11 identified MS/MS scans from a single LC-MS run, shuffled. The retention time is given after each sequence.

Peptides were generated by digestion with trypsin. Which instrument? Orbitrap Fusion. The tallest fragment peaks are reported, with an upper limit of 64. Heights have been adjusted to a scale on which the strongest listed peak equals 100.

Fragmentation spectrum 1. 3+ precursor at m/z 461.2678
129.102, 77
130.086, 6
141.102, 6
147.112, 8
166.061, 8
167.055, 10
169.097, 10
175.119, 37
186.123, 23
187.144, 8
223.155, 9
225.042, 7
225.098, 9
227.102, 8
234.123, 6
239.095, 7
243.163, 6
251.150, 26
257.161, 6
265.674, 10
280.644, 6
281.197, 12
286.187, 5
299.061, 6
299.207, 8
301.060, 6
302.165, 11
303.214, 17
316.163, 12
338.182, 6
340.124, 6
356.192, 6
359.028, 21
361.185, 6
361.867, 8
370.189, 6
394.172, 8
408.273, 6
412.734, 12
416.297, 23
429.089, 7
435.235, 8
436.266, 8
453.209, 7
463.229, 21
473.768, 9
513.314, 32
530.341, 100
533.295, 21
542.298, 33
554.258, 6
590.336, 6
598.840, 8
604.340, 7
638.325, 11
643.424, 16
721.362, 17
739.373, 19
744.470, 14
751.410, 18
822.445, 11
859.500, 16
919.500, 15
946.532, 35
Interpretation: GKLHSDTINLKR - 99%
Marked peaks:
129.102, 77 ?
130.086, 6 ?
141.102, 6 b3-H2O 2+
147.112, 8 ?
166.061, 8 ?
167.055, 10 ?
169.097, 10 b2-NH3
175.119, 37 y1
186.123, 23 b2
187.144, 8 ?
223.155, 9 LH-CO internal
225.042, 7 ?
225.098, 9 HS internal
227.102, 8 ?
234.123, 6 ?
239.095, 7 ?
243.163, 6 ?
251.150, 26 LH internal
257.161, 6 y4-NH3 2+
265.674, 10 y4 2+
280.644, 6 ?
281.197, 12 b3-H2O
286.187, 5 y2-NH3
299.061, 6 ?
299.207, 8 b3
301.060, 6 ?
302.165, 11 ?
303.214, 17 y2
316.163, 12 ?
338.182, 6 LHS internal
340.124, 6 HSD internal
356.192, 6 ?
359.028, 21 ?
361.185, 6 b7-H2O 2+
361.867, 8 y9 3+
370.189, 6 b7 2+
394.172, 8 ?
408.273, 6 a4
412.734, 12 ?
416.297, 23 y3
429.089, 7 ?
435.235, 8 ?
436.266, 8 b4
453.209, 7 LHSD internal
463.229, 21 ?
473.768, 9 y8 2+
513.314, 32 y4-NH3
530.341, 100 y4
533.295, 21 y9-H2O 2+
542.298, 33 y9 2+
554.258, 6 ?
590.336, 6 ?
598.840, 8 y10 2+
604.340, 7 b11 2+
638.325, 11 b6
643.424, 16 y5
721.362, 17 b7-H2O
739.373, 19 b7
744.470, 14 y6
751.410, 18 ?
822.445, 11 ?
859.500, 16 y7
919.500, 15 ?
946.532, 35 y8
Apparently also in the isolation window: PEVHPAFANSGKK, 3+, precursor 461.25. Ions: 147.112 [y1], 227.102 [b2], 463.229 [b4], 751.410 [y7], 822.445 [y8], 919.500 [y9]
RT: 24.0 min

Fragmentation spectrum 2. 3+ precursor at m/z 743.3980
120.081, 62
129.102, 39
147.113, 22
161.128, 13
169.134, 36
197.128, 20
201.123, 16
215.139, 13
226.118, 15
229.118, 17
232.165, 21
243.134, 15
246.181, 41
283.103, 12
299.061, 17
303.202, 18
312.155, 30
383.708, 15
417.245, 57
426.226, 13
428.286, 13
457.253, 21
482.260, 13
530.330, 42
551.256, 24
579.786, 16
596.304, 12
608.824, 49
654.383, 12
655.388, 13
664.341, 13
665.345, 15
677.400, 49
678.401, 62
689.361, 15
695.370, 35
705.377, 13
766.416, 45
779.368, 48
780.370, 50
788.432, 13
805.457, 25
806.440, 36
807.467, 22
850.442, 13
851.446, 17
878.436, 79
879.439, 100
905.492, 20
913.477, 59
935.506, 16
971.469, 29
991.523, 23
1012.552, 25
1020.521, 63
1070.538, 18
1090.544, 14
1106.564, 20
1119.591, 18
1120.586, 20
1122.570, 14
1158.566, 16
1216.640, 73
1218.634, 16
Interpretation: (pyro)-QLKENVAFVPVDVTSEKDVK - 99%
Marked peaks:
120.081, 62 immonium F
129.102, 39 y1-H2O
147.113, 22 y1
161.128, 13 ?
169.134, 36 ?
197.128, 20 a2
201.123, 16 ?
215.139, 13 ?
226.118, 15 ?
229.118, 17 ?
232.165, 21 ?
243.134, 15 ?
246.181, 41 y2
283.103, 12 ?
299.061, 17 ?
303.202, 18 ?
312.155, 30 PVD internal
383.708, 15 b7 2+
417.245, 57 ?
426.226, 13 ?
428.286, 13 ?
457.253, 21 ?
482.260, 13 b4
530.330, 42 ?
551.256, 24 ?
579.786, 16 ?
596.304, 12 b5
608.824, 49 y11 2+
654.383, 12 ?
655.388, 13 ?
664.341, 13 ?
665.345, 15 ?
677.400, 49 ?
678.401, 62 ?
689.361, 15 ?
695.370, 35 b6
705.377, 13 y6
766.416, 45 b7
779.368, 48 ?
780.370, 50 ?
788.432, 13 ?
805.457, 25 ?
806.440, 36 ?
807.467, 22 ?
850.442, 13 ?
851.446, 17 ?
878.436, 79 ?
879.439, 100 ?
905.492, 20 y8
913.477, 59 b8
935.506, 16 ?
971.469, 29 ?
991.523, 23 ?
1012.552, 25 b9
1020.521, 63 y9
1070.538, 18 ?
1090.544, 14 ?
1106.564, 20 ?
1119.591, 18 y10
1120.586, 20 y10 13C
1122.570, 14 ?
1158.566, 16 ?
1216.640, 73 y11
1218.634, 16 ?
RT: 36.7 min

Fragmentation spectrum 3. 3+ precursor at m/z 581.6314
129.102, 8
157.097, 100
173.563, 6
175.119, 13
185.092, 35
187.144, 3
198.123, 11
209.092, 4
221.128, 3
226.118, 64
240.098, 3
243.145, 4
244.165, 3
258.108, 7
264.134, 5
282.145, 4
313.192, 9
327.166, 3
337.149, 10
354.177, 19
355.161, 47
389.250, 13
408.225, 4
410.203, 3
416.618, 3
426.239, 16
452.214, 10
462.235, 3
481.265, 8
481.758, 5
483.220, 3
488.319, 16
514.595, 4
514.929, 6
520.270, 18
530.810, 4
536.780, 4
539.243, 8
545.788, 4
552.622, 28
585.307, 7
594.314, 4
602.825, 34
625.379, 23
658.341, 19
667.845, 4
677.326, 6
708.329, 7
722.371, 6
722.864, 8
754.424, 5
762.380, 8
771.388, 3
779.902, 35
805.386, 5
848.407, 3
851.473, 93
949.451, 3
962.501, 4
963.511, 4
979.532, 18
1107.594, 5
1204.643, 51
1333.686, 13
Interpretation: SPPQEPQQPEHVTIR - 99%
Marked peaks:
129.102, 8 ?
157.097, 100 a2
173.563, 6 ?
175.119, 13 y1
185.092, 35 b2
187.144, 3 ?
198.123, 11 PQ-CO internal
209.092, 4 ?
221.128, 3 ?
226.118, 64 PQ internal
240.098, 3 QE-H2O internal
243.145, 4 ?
244.165, 3 ?
258.108, 7 QE internal
264.134, 5 b3-H2O
282.145, 4 b3
313.192, 9 y5 2+
327.166, 3 ?
337.149, 10 PQE-H2O internal
354.177, 19 PQQ internal
355.161, 47 PQE internal
389.250, 13 y3
408.225, 4 ?
410.203, 3 b4
416.618, 3 ?
426.239, 16 y7 2+
452.214, 10 PPQE internal
462.235, 3 ?
481.265, 8 y8-H2O 2+
481.758, 5 y8-NH3 2+
483.220, 3 QEPQ internal
488.319, 16 y4
514.595, 4 ?
514.929, 6 ?
520.270, 18 y13 3+
530.810, 4 ?
536.780, 4 ?
539.243, 8 b5
545.788, 4 y9-NH3 2+
552.622, 28 y14 3+
585.307, 7 ?
594.314, 4 y10-NH3 2+
602.825, 34 y10 2+
625.379, 23 y5
658.341, 19 y11-H2O 2+
667.845, 4 ?
677.326, 6 PPQEPQ internal
708.329, 7 PQEPQQ internal
722.371, 6 y12-H2O 2+
722.864, 8 y12-NH3 2+
754.424, 5 y6
762.380, 8 ?
771.388, 3 y13-NH3 2+
779.902, 35 y13 2+
805.386, 5 ?
848.407, 3 ?
851.473, 93 y7
949.451, 3 ?
962.501, 4 y8-NH3
963.511, 4 y8-NH3 13C
979.532, 18 y8
1107.594, 5 y9
1204.643, 51 y10
1333.686, 13 y11
RT: 27.1 min

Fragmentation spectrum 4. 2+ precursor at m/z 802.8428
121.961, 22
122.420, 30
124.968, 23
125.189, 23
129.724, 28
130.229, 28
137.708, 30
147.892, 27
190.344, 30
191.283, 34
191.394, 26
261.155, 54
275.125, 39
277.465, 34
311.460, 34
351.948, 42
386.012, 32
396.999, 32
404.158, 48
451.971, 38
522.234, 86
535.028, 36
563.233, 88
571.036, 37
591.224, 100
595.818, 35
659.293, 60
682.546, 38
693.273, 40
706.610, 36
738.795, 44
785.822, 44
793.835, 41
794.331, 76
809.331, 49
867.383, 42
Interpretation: (pyro)-QNNNHFAHHTC(cam)NK - 99%
Marked peaks:
121.961, 22 ?
122.420, 30 ?
124.968, 23 ?
125.189, 23 ?
129.724, 28 ?
130.229, 28 ?
137.708, 30 ?
147.892, 27 ?
190.344, 30 ?
191.283, 34 ?
191.394, 26 ?
261.155, 54 y2
275.125, 39 ?
277.465, 34 ?
311.460, 34 ?
351.948, 42 ?
386.012, 32 ?
396.999, 32 ?
404.158, 48 y3-NH3
451.971, 38 ?
522.234, 86 y4
535.028, 36 ?
563.233, 88 a5
571.036, 37 ?
591.224, 100 b5
595.818, 35 ?
659.293, 60 y5
682.546, 38 ?
693.273, 40 ?
706.610, 36 ?
738.795, 44 ?
785.822, 44 ?
793.835, 41 precursor-H2O 2+
794.331, 76 precursor-NH3 2+
809.331, 49 b7
867.383, 42 y7
RT: 20.9 min

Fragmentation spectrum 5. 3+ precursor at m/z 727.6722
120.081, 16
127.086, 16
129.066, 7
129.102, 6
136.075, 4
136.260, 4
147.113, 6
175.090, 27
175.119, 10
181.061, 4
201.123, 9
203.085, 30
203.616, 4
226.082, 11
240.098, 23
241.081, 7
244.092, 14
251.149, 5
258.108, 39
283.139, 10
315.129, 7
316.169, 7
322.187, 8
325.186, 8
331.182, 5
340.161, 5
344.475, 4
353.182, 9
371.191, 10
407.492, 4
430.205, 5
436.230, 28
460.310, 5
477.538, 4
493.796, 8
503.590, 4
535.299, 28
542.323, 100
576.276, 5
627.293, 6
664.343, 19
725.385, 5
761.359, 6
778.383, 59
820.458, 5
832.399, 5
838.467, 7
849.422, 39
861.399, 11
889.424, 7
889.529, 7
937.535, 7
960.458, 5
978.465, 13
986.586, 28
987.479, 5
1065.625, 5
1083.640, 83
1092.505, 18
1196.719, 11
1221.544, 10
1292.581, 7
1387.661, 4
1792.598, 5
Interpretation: AMLSGPGQFAENEANEVNFR - 99%
Marked peaks:
120.081, 16 immonium F
127.086, 16 ?
129.066, 7 ?
129.102, 6 ?
136.075, 4 ?
136.260, 4 ?
147.113, 6 ?
175.090, 27 a2
175.119, 10 y1
181.061, 4 ?
201.123, 9 ?
203.085, 30 b2
203.616, 4 ?
226.082, 11 ?
240.098, 23 ?
241.081, 7 ?
244.092, 14 ?
251.149, 5 ?
258.108, 39 ?
283.139, 10 PGQ internal
315.129, 7 AEN internal
316.169, 7 b3
322.187, 8 y2
325.186, 8 ?
331.182, 5 ?
340.161, 5 GPGQ internal
344.475, 4 ?
353.182, 9 ?
371.191, 10 ?
407.492, 4 ?
430.205, 5 PGQF internal
436.230, 28 y3
460.310, 5 ?
477.538, 4 ?
493.796, 8 ?
503.590, 4 ?
535.299, 28 y4
542.323, 100 ?
576.276, 5 ?
627.293, 6 ?
664.343, 19 y5
725.385, 5 ?
761.359, 6 y6-NH3
778.383, 59 y6
820.458, 5 ?
832.399, 5 y7-NH3
838.467, 7 ?
849.422, 39 y7
861.399, 11 y15 2+
889.424, 7 b9
889.529, 7 ?
937.535, 7 ?
960.458, 5 b10
978.465, 13 y8
986.586, 28 ?
987.479, 5 ?
1065.625, 5 ?
1083.640, 83 ?
1092.505, 18 y9
1196.719, 11 ?
1221.544, 10 y10
1292.581, 7 y11
1387.661, 4 ?
1792.598, 5 ?
RT: 38.6 min

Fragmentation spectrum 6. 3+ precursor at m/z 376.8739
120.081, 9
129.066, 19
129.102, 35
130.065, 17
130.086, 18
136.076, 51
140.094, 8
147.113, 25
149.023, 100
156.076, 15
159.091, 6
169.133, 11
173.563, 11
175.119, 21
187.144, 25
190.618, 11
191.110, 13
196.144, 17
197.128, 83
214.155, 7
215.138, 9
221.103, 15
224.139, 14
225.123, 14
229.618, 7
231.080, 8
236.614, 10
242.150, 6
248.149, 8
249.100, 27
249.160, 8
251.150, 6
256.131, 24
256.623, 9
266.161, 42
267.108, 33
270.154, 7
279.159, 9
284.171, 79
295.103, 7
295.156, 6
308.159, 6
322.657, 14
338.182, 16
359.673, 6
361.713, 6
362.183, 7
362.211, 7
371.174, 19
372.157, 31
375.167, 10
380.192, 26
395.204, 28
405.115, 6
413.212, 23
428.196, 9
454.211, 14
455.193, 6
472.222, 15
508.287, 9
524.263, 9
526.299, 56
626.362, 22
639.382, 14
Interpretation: QIM(ox)TIIEHK - 99%
Marked peaks:
120.081, 9 ?
129.066, 19 ?
129.102, 35 y1-H2O
130.065, 17 ?
130.086, 18 y1-NH3
136.076, 51 ?
140.094, 8 ?
147.113, 25 y1
149.023, 100 ?
156.076, 15 ?
159.091, 6 ?
169.133, 11 ?
173.563, 11 ?
175.119, 21 ?
187.144, 25 ?
190.618, 11 ?
191.110, 13 ?
196.144, 17 ?
197.128, 83 ?
214.155, 7 a2
215.138, 9 ?
221.103, 15 ?
224.139, 14 b2-H2O
225.123, 14 b2-NH3
229.618, 7 ?
231.080, 8 ?
236.614, 10 ?
242.150, 6 b2
248.149, 8 ?
249.100, 27 ?
249.160, 8 ?
251.150, 6 ?
256.131, 24 ?
256.623, 9 ?
266.161, 42 y2-H2O
267.108, 33 ?
270.154, 7 ?
279.159, 9 ?
284.171, 79 y2
295.103, 7 ?
295.156, 6 ?
308.159, 6 ?
322.657, 14 ?
338.182, 16 ?
359.673, 6 ?
361.713, 6 y6-H2O 2+
362.183, 7 IEH-H2O internal
362.211, 7 ?
371.174, 19 b3-H2O
372.157, 31 b3-NH3
375.167, 10 ?
380.192, 26 IEH internal
395.204, 28 y3-H2O
405.115, 6 ?
413.212, 23 y3
428.196, 9 ?
454.211, 14 ?
455.193, 6 ?
472.222, 15 b4-H2O
508.287, 9 y4-H2O
524.263, 9 ?
526.299, 56 y4
626.362, 22 ?
639.382, 14 y5
RT: 27.3 min

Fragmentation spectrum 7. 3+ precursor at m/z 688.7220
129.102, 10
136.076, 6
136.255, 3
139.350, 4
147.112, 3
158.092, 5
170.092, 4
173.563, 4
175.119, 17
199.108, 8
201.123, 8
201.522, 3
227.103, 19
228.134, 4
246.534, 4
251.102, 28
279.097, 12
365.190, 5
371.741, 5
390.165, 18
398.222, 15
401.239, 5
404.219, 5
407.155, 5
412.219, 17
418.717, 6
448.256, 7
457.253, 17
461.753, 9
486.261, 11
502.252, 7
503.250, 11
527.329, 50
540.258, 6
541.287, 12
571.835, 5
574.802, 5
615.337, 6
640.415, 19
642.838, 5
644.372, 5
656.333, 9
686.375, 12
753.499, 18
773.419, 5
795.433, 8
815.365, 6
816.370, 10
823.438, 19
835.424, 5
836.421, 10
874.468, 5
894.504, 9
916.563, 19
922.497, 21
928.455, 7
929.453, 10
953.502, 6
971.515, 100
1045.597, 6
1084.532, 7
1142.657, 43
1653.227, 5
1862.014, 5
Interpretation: VQHHLAHVPEYLLPAALR - 99%
Marked peaks:
129.102, 10 ?
136.076, 6 immonium Y
136.255, 3 ?
139.350, 4 ?
147.112, 3 ?
158.092, 5 y1-NH3
170.092, 4 ?
173.563, 4 ?
175.119, 17 y1
199.108, 8 PE-CO internal
201.123, 8 ?
201.522, 3 ?
227.103, 19 PE internal
228.134, 4 b2
246.534, 4 ?
251.102, 28 ?
279.097, 12 ?
365.190, 5 b3
371.741, 5 ?
390.165, 18 PEY internal
398.222, 15 ?
401.239, 5 ?
404.219, 5 ?
407.155, 5 ?
412.219, 17 b7 2+
418.717, 6 ?
448.256, 7 ?
457.253, 17 ?
461.753, 9 b8 2+
486.261, 11 ?
502.252, 7 b4
503.250, 11 PEYL internal
527.329, 50 y5
540.258, 6 ?
541.287, 12 ?
571.835, 5 y10 2+
574.802, 5 b10 2+
615.337, 6 b5
640.415, 19 y6
642.838, 5 ?
644.372, 5 ?
656.333, 9 b11 2+
686.375, 12 b6
753.499, 18 y7
773.419, 5 ?
795.433, 8 a7
815.365, 6 ?
816.370, 10 ?
823.438, 19 b7
835.424, 5 ?
836.421, 10 ?
874.468, 5 ?
894.504, 9 a8
916.563, 19 y8
922.497, 21 b8
928.455, 7 ?
929.453, 10 ?
953.502, 6 ?
971.515, 100 ?
1045.597, 6 y9
1084.532, 7 ?
1142.657, 43 y10
1653.227, 5 ?
1862.014, 5 ?
Apparently also in the isolation window: DYQPTEQDILR, 2+, precursor 689.34. Ions: 279.097 [b2], 407.155 [b3], 644.372 [y5], 773.419 [y6], 874.468 [y7], 971.515 [y8]
RT: 34.4 min

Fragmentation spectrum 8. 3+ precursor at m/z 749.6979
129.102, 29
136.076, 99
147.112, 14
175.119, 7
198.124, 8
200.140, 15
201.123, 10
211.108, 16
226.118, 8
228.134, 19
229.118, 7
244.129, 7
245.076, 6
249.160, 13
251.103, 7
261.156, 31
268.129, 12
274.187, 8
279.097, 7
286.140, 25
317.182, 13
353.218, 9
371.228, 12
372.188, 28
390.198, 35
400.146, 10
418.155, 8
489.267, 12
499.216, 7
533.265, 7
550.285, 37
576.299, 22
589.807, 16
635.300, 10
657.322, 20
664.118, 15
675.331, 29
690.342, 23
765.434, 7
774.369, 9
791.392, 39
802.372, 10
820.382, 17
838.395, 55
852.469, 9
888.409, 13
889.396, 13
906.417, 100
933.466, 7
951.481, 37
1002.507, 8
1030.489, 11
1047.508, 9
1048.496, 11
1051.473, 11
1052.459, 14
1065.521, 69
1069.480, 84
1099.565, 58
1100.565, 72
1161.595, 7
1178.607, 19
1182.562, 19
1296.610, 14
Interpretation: KSTPSSSYLNLYDTNSVENK - 99%
Marked peaks:
129.102, 29 y1-H2O
136.076, 99 immonium Y
147.112, 14 y1
175.119, 7 ?
198.124, 8 b2-H2O
200.140, 15 LN-CO internal
201.123, 10 VE-CO internal
211.108, 16 VE-H2O internal
226.118, 8 ?
228.134, 19 LN internal
229.118, 7 VE internal
244.129, 7 y2-NH3
245.076, 6 ?
249.160, 13 ?
251.103, 7 SY internal
261.156, 31 y2
268.129, 12 ?
274.187, 8 ?
279.097, 7 YD internal
286.140, 25 b6-NH3 2+
317.182, 13 b3
353.218, 9 ?
371.228, 12 ?
372.188, 28 y3-H2O
390.198, 35 y3
400.146, 10 ?
418.155, 8 DTNS internal
489.267, 12 y4
499.216, 7 ?
533.265, 7 b10 2+
550.285, 37 ?
576.299, 22 y5
589.807, 16 b11 2+
635.300, 10 PSSSYL internal
657.322, 20 b7-H2O
664.118, 15 ?
675.331, 29 b7
690.342, 23 y6
765.434, 7 ?
774.369, 9 y7-NH3
791.392, 39 y7
802.372, 10 ?
820.382, 17 b8-H2O
838.395, 55 b8
852.469, 9 ?
888.409, 13 y8-H2O
889.396, 13 y8-NH3
906.417, 100 y8
933.466, 7 b9-H2O
951.481, 37 b9
1002.507, 8 ?
1030.489, 11 ?
1047.508, 9 b10-H2O
1048.496, 11 b10-NH3
1051.473, 11 y9-H2O
1052.459, 14 y9-NH3
1065.521, 69 b10
1069.480, 84 y9
1099.565, 58 ?
1100.565, 72 ?
1161.595, 7 ?
1178.607, 19 b11
1182.562, 19 y10
1296.610, 14 y11
RT: 32.4 min

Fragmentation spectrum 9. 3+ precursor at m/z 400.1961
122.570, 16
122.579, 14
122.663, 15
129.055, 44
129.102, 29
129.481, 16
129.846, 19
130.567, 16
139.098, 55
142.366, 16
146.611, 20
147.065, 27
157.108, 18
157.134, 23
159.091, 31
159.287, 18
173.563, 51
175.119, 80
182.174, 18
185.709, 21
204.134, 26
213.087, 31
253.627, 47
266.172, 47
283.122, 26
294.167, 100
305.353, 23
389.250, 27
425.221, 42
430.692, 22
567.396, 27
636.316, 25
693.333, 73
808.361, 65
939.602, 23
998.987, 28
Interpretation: RHPDGSC(cam)TLR - 99%
Marked peaks:
122.570, 16 ?
122.579, 14 ?
122.663, 15 ?
129.055, 44 ?
129.102, 29 ?
129.481, 16 ?
129.846, 19 ?
130.567, 16 ?
139.098, 55 ?
142.366, 16 ?
146.611, 20 ?
147.065, 27 ?
157.108, 18 y1-H2O
157.134, 23 ?
159.091, 31 ?
159.287, 18 ?
173.563, 51 ?
175.119, 80 y1
182.174, 18 ?
185.709, 21 ?
204.134, 26 ?
213.087, 31 ?
253.627, 47 b4 2+
266.172, 47 a2
283.122, 26 ?
294.167, 100 b2
305.353, 23 ?
389.250, 27 y3
425.221, 42 ?
430.692, 22 ?
567.396, 27 ?
636.316, 25 y5
693.333, 73 y6
808.361, 65 y7
939.602, 23 ?
998.987, 28 ?
RT: 21.7 min

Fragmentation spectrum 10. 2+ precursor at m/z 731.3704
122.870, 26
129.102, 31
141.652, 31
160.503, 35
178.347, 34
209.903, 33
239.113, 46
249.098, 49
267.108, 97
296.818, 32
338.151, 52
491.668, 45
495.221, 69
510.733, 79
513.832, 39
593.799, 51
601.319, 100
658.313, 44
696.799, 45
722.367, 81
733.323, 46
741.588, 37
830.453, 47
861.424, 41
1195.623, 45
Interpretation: HEIDHTKPEVEK - 99%
Marked peaks:
122.870, 26 ?
129.102, 31 y1-H2O
141.652, 31 ?
160.503, 35 ?
178.347, 34 ?
209.903, 33 ?
239.113, 46 a2
249.098, 49 b2-H2O
267.108, 97 b2
296.818, 32 ?
338.151, 52 ?
491.668, 45 ?
495.221, 69 b4
510.733, 79 ?
513.832, 39 ?
593.799, 51 b10 2+
601.319, 100 y5
658.313, 44 b11 2+
696.799, 45 ?
722.367, 81 precursor-H2O 2+
733.323, 46 b6
741.588, 37 ?
830.453, 47 y7
861.424, 41 b7
1195.623, 45 y10
RT: 22.2 min

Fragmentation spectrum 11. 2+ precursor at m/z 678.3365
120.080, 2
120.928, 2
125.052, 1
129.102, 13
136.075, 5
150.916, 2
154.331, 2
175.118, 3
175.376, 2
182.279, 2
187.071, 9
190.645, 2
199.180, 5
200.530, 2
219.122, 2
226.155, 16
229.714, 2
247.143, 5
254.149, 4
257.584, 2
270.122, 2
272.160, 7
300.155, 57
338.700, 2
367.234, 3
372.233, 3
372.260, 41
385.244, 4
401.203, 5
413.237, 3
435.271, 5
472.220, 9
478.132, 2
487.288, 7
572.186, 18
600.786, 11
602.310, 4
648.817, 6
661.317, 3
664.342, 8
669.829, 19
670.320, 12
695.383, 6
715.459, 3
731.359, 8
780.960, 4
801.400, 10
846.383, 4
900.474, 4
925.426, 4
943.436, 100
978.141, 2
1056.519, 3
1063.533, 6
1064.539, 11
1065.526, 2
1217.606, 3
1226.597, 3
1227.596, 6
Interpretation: ADLIPDEDDPKK - 99%
Marked peaks:
120.080, 2 ?
120.928, 2 ?
125.052, 1 ?
129.102, 13 y1-H2O
136.075, 5 ?
150.916, 2 ?
154.331, 2 ?
175.118, 3 ?
175.376, 2 ?
182.279, 2 ?
187.071, 9 b2
190.645, 2 ?
199.180, 5 ?
200.530, 2 ?
219.122, 2 ?
226.155, 16 PK internal
229.714, 2 ?
247.143, 5 ?
254.149, 4 ?
257.584, 2 ?
270.122, 2 ?
272.160, 7 a3
300.155, 57 b3
338.700, 2 ?
367.234, 3 ?
372.233, 3 ?
372.260, 41 y3
385.244, 4 a4
401.203, 5 ?
413.237, 3 b4
435.271, 5 ?
472.220, 9 y8 2+
478.132, 2 ?
487.288, 7 y4
572.186, 18 PDEDD internal
600.786, 11 ?
602.310, 4 y5
648.817, 6 ?
661.317, 3 ?
664.342, 8 ?
669.829, 19 precursor-NH3 2+
670.320, 12 ?
695.383, 6 ?
715.459, 3 ?
731.359, 8 y6
780.960, 4 ?
801.400, 10 ?
846.383, 4 y7
900.474, 4 ?
925.426, 4 y8-H2O
943.436, 100 y8
978.141, 2 ?
1056.519, 3 y9
1063.533, 6 ?
1064.539, 11 ?
1065.526, 2 ?
1217.606, 3 ?
1226.597, 3 ?
1227.596, 6 ?
Apparently also in the isolation window: KYYVHNDIFR, 2+, precursor 677.85. Ions: 175.118 [y1], 435.271 [y3], 664.342 [y5], 801.400 [y6], 900.474 [y7], 1063.533 [y8], 1226.597 [y9]
RT: 28.7 min